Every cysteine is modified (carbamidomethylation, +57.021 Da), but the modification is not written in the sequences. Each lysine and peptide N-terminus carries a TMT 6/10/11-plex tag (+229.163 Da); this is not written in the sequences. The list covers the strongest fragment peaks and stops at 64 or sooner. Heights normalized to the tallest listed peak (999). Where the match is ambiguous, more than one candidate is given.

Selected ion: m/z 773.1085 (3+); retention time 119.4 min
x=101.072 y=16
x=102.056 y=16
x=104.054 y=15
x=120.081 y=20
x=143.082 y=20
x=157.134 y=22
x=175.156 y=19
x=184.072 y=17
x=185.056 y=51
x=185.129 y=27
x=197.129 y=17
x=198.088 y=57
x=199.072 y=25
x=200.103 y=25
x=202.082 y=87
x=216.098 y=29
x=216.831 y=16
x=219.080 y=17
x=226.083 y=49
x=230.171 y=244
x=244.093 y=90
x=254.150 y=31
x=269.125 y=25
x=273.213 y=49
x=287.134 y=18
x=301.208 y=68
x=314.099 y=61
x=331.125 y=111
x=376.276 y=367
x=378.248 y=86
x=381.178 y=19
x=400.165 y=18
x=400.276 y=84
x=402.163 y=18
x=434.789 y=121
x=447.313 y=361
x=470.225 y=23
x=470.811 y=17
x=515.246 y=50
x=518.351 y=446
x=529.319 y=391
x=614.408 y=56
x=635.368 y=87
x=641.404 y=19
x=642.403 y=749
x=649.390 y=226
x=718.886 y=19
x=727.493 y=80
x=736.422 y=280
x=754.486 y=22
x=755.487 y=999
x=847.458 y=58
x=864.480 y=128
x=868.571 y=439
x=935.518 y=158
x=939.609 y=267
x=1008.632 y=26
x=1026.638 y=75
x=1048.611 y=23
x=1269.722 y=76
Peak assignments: [(376.276, "y1+ +K"), (447.313, "y2+ +A"), (518.351, "y3+ +A"), (649.390, "y4+ +M"), (736.422, "y5+ +S"), (864.480, "y6+ +Q"), (935.518, "y7+ +A"), (1048.611, "y8+ +I"), (301.208, "b1+ +A"), (400.276, "b2+ +V"), (529.319, "b3+ +E"), (642.403, "b4+ +L"), (755.487, "b5+ +L"), (868.571, "b6+ +L"), (939.609, "b7+ +A"), (1026.638, "b8+ +S"), (1269.722, "b10+ +NE"), (847.458, "y6-NH3+"), (1008.632, "b8-H2O+"), (273.213, "a1+"), (614.408, "a4+"), (727.493, "a5+"), (143.082, "int(AA)"), (157.134, "int(LA-CO)"), (184.072, "int(SN-H2O)"), (185.129, "int(LA)"), (198.088, "int(QS-H2O)"), (200.103, "int(AQ)"), (202.082, "int(SN)"), (216.098, "int(QS)"), (219.080, "int(SM)"), (226.083, "int(NE-H2O)"), (244.093, "int(NE)"), (269.125, "int(AQS-H2O)"), (287.134, "int(AQS)"), (331.125, "int(SNE)"), (402.163, "int(ASNE)"), (101.072, "imm Q"), (102.056, "imm E"), (104.054, "imm M"), (230.171, "tag ion")]
Suggested sequence: AVELLLASNEIAQSMAAK 0.99
Mods: only the fixed ones
Calculated monoisotopic mass: 2316.3129 Da
Cleavages seen: 16 of 17
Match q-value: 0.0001
Stretches of unproven order: N9-E10

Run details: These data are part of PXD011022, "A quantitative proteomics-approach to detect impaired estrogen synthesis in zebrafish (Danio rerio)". This sample is of Danio rerio origin. Sample details: material: liver; time: 21 days exposure. The protease used was trypsin. MS instrument: Q Exactive.